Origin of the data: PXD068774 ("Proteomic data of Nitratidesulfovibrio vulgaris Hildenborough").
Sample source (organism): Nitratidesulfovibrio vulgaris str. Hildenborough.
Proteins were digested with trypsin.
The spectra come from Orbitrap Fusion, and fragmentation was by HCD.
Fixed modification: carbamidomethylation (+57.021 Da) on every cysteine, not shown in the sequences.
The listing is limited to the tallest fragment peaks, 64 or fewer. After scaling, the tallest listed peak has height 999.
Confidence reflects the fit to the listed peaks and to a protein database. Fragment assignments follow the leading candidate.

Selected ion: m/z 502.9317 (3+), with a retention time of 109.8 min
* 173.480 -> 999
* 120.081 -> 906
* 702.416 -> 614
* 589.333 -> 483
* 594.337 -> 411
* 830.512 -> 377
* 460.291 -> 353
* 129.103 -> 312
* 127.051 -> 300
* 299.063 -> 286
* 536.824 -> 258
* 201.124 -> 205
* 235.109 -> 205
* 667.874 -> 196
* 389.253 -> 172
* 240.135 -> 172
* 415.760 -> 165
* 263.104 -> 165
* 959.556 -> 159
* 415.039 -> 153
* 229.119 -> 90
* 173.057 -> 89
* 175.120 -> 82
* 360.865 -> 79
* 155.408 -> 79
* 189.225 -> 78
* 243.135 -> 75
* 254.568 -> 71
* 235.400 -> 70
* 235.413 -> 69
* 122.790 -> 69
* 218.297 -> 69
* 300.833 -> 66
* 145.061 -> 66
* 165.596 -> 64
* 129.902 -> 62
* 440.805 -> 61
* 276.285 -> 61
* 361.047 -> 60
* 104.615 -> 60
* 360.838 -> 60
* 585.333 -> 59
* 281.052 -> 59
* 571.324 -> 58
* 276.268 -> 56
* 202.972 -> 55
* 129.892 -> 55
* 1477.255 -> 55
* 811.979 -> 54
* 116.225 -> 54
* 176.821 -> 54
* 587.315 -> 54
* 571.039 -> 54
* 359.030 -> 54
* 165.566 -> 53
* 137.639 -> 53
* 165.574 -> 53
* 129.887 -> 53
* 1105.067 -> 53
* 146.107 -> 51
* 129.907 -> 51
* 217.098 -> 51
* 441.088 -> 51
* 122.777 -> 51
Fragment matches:
imm F 120.081
a2 145.061
b2 173.057
y1 175.120
internal DL-CO 201.124
internal DL 229.119
internal DF-CO 235.109
internal LE 243.135
internal DF 263.104
y3 389.253
y7^2 415.760
y4 460.291
y9^2 536.824
y5-H2O 571.324
y10-H2O^2 585.333
y5 589.333
y10^2 594.337
y11^2 667.874
y6 702.416
y7 830.512
y8 959.556
Call: GDFDLEKLEATIR 99%
Calculated monoisotopic mass: 1505.7726 Da
Error: +0.5 ppm
Matched intensity: 54%
Cleavages seen: 10 of 12
Measured neutral mass: 1505.773 Da
Order not shown by the fragments: G1-D2, T11-I12